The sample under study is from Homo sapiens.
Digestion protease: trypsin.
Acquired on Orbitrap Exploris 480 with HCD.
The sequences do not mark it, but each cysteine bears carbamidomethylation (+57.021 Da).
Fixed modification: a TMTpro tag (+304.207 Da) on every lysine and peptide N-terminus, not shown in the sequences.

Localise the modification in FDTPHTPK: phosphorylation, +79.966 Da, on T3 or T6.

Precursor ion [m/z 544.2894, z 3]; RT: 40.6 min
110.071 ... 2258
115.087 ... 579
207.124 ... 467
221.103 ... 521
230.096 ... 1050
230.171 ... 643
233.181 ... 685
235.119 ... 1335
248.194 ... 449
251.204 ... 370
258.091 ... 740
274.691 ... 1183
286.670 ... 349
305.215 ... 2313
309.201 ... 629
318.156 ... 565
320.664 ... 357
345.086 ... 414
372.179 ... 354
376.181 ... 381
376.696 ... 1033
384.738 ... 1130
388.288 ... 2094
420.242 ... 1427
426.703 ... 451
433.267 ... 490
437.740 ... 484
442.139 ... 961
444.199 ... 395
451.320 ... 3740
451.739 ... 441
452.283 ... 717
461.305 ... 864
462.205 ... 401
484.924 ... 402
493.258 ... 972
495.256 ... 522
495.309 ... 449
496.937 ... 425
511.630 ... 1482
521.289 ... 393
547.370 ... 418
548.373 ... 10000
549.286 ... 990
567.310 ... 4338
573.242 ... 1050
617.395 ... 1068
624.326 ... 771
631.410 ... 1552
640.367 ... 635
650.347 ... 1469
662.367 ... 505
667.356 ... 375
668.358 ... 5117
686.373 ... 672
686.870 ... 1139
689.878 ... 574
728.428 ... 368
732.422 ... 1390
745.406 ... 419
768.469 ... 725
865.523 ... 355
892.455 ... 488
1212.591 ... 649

b5 2+ at 451.739 and b3 at 668.358 will fit T6 but will not fit T3. The peptide is FDTPHT[Phospho]PK; the site is T6.

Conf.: 99%
Interpreted peaks:
548.37  y2
668.36  b3
567.31  b2
451.32  y1
305.22  cleaved tag
110.07  immonium H
631.41  y3-H3PO4
511.63  prec-H3PO4 3+
650.35  b3-H2O
235.12  internal PH
274.69  y2 2+
384.74  y4-H3PO4 2+
493.26  b6-H3PO4 2+
768.47  y4-H3PO4
452.28  b1
640.37  a3
433.27  y5-H3PO4 2+
207.12  internal PH-CO
451.74  b5 2+
865.52  y5-H3PO4